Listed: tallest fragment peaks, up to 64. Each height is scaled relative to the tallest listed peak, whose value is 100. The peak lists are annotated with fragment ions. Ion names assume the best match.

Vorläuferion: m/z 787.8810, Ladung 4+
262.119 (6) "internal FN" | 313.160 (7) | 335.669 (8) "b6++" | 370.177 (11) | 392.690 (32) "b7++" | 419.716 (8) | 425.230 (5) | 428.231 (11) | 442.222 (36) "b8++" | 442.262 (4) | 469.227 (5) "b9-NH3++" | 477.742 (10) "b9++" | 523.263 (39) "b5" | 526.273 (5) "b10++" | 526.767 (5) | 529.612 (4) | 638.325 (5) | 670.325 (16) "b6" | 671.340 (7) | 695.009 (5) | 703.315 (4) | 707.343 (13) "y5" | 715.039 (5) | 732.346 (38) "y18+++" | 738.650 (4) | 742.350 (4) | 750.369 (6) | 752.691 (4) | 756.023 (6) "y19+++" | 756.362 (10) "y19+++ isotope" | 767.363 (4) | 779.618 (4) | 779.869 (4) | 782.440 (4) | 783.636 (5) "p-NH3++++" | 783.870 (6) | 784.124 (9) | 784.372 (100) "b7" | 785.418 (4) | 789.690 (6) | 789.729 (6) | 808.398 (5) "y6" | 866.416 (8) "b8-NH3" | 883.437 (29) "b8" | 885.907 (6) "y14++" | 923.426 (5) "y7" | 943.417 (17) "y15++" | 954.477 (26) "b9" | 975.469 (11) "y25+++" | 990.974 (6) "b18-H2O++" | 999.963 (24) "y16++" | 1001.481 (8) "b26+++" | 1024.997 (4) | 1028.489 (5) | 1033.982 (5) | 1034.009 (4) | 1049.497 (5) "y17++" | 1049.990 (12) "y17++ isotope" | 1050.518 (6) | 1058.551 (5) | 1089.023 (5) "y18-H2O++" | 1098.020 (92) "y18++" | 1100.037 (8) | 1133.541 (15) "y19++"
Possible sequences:
- HSLGQFNVAPVLDFDRDSNLDTPYHYK, probability 0.99
Calculated monoisotopic mass: 3147.5050 Da; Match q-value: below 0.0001; Neutral mass: 3147.495 Da; Residues whose order the peaks leave open: H1-S2, L3-Q5, F14-L20, P23-Y26

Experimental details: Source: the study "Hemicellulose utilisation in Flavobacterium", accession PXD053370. This one is from Flavobacterium sp. F52. Sample details: strain: DSM2064 (UW101); material: whole cells; medium: minimal A medium with xyloglucan. The proteins had been digested by trypsin. Which instrument? Orbitrap Fusion.